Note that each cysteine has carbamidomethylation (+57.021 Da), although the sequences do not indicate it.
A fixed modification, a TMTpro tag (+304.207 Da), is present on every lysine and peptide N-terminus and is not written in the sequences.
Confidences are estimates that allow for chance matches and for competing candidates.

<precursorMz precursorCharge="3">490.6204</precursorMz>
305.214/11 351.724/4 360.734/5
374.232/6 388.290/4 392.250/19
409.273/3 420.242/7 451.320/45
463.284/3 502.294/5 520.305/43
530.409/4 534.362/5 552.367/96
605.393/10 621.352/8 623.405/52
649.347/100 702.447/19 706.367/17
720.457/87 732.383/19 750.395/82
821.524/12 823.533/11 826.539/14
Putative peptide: SQETPATK
Confidence in the match: near certain, 99%
Modified residues: only the fixed ones
Calculated mass: 1468.8383 Da
Precursor mass error: +0.8 ppm
Cleavages seen: 7 of 7
From protein: U1 small nuclear ribonucleoprotein A (SNRPA, P09012)
Residues: 115-122
Species: Homo sapiens
Neutral mass: 1468.839 Da
Interpreted peaks:
305.214/11(cleaved tag) 351.724/4(y_4-H2O^2+) 360.734/5(y_4^2+)
374.232/6(n/a) 388.290/4(n/a) 392.250/19(b_1)
409.273/3(n/a) 420.242/7(n/a) 451.320/45(y_1)
463.284/3(n/a) 502.294/5(b_2-H2O) 520.305/43(b_2)
530.409/4(n/a) 534.362/5(y_2-H2O) 552.367/96(y_2)
605.393/10(y_3-H2O) 621.352/8(a_3) 623.405/52(y_3)
649.347/100(b_3) 702.447/19(y_4-H2O) 706.367/17(n/a)
720.457/87(y_4) 732.383/19(b_4-H2O) 750.395/82(b_4)
821.524/12(n/a) 823.533/11(n/a) 826.539/14(n/a)

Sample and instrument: Sample species: Homo sapiens. Sample conditions: run type: fraction series; extract: whole proteome (no phospho-enrichment); tmt channels: vehicle (DMSO) or ALK inhibitor (AL1), monoculture or coculture with fibroblasts, 4 replicates each; fraction: 11. Proteins were digested with trypsin. Acquisition was done on Q Exactive.